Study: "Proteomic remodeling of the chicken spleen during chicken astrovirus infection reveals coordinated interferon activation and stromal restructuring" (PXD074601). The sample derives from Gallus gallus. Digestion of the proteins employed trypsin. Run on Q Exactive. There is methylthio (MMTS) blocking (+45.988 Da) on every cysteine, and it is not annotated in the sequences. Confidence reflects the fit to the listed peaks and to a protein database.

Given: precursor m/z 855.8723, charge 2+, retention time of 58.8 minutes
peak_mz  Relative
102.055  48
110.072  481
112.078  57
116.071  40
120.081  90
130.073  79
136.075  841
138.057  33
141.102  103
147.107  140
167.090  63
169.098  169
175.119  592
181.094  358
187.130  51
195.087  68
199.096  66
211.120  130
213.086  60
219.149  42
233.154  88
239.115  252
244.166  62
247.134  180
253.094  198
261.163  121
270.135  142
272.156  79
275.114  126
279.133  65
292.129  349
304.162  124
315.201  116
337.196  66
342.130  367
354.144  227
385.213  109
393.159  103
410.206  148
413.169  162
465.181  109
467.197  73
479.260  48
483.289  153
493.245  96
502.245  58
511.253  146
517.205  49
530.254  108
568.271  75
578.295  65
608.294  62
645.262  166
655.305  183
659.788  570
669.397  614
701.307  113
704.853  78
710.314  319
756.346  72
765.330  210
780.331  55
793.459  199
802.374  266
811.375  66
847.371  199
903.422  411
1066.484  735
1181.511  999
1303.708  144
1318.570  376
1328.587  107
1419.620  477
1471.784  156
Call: YQTHDYTFSTYER, 99%
Molecular formula: C77H103N19O26
Matched intensity: 57%
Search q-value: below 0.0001
Source protein: Prenylcysteine oxidase 1 (PCYOX1, A0A8V0Z6I7)
Location: 166-178
Observed mass: 1709.730 Da
What each peak is:
102.055: immonium E
110.072: immonium H
120.081: immonium F
136.075: immonium Y
175.119: y1
211.120: internal TH-CO
239.115: internal TH
253.094: internal HD
292.129: b2
304.162: y2
517.205: internal THDY
568.271: y4
645.262: b5
655.305: y5
659.788: y10++
701.307: y11-H2O++
710.314: y11++
765.330: y12-H2O++
802.374: y6
903.422: y7
1066.484: y8
1181.511: y9
1318.570: y10
1419.620: y11